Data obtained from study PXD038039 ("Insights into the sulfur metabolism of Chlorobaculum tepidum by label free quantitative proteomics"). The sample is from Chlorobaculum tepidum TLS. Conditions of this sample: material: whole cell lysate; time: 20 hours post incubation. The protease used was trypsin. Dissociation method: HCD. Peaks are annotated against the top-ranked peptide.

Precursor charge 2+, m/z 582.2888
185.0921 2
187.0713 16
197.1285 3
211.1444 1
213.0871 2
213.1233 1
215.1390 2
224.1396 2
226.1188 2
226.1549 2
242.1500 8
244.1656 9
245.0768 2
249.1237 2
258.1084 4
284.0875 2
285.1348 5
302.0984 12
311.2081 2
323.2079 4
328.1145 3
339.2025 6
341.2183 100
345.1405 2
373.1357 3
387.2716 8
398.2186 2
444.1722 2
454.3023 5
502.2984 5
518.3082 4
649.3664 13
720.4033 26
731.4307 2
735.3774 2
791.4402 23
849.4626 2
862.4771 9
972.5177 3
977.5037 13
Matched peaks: 387.2716 is y3 +LVR, 502.2984 is y4 +D, 649.3664 is y5 +F, 720.4033 is y6 +A, 791.4402 is y7 +A, 862.4771 is y8 +A, 977.5037 is y9 +D, 187.0713 is b2 +GE, 302.0984 is b3 +D, 373.1357 is b4 +A, 444.1722 is b5 +A, 284.0875 is b3-H2O, 345.1405 is a4, 245.0768 is internal ED, 258.1084 is internal DAA
Possible identities:
* GEDAAAFDLVR (0.99)
Elemental formula: C50H78N14O18
Monoisotopic mass: 1162.5619 Da
Explained intensity: 44%
Bond coverage: 7 of 10
Source protein: Valine--tRNA ligase (valS, Q8KC74)
Species: Chlorobaculum tepidum
Observed mass: 1162.563 Da
Order not fixed by the main ion series: G1-E2, L9-R11